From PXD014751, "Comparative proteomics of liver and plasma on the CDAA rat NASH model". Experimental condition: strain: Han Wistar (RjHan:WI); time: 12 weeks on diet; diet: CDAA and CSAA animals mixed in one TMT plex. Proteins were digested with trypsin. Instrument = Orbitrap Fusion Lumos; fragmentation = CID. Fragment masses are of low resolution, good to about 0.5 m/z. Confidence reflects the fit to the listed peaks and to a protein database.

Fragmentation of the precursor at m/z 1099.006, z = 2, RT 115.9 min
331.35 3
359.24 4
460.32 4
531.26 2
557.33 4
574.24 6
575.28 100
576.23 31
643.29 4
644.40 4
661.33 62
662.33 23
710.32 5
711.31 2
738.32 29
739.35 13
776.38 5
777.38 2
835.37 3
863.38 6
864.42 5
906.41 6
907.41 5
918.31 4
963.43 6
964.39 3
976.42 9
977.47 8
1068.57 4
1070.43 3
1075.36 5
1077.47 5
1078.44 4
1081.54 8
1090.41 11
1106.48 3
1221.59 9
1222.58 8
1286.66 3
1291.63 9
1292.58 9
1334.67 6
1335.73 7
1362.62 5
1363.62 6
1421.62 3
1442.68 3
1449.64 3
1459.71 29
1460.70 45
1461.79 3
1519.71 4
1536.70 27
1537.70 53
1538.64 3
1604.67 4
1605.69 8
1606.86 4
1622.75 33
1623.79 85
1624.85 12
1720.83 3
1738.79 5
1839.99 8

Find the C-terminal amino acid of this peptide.
Arginine (R).

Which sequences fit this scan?
(tmt)-ETDYPAGEELSDSGQVDR - 0.99

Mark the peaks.
574.24,y5
661.33,y6
776.38,y7
863.38,y8
976.42,y9
1291.63,y12
1362.62,y13
1459.71,y14
1622.75,y15
359.24,b1
460.32,b2
575.28,b3
738.32,b4
835.37,b5
906.41,b6
963.43,b7
1221.59,b9
1334.67,b10
1421.62,b11
1536.70,b12
1623.79,b13
643.29,y6-18
644.40,y6-17
1442.68,y14-17
1604.67,y15-18
1720.83,y16-17
1519.71,b12-17
331.35,a1
710.32,a4
1605.69,b13-18 or y15-17
576.23,b3 isotope
662.33,y6 isotope
739.35,b4 isotope
777.38,y7 isotope
964.39,b7 isotope
1222.58,b9 isotope
1292.58,y12 isotope
1624.85,b13 isotope